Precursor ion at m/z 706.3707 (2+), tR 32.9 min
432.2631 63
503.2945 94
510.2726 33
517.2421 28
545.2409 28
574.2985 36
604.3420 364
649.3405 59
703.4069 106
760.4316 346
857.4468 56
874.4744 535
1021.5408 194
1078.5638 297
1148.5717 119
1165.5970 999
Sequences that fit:
1. VFSGFNGVTASVAR [99%]
PTMs: none
Molecular formula: C63H98N18O19
Error: +0.9 ppm
Matched intensity: 94%
Cleavages seen: 8 of 13
Neutral mass: 1410.727 Da
Cleavage: one end was not made by the enzyme
Fragment matches:
503.2945,y5
604.3420,y6
703.4069,y7
760.4316,y8
874.4744,y9
1021.5408,y10
1078.5638,y11
1165.5970,y12
857.4468,y9-NH3
574.2985,y12-H2O 2+
1148.5717,b12-H2O

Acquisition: The sample originates from Arabidopsis thaliana. Sample conditions: strain: Col-0; time: 2.5 weeks growth; medium: soil, 16 hour photoperiod. The protein sample was treated with trypsin for digestion. MS used: Q Exactive.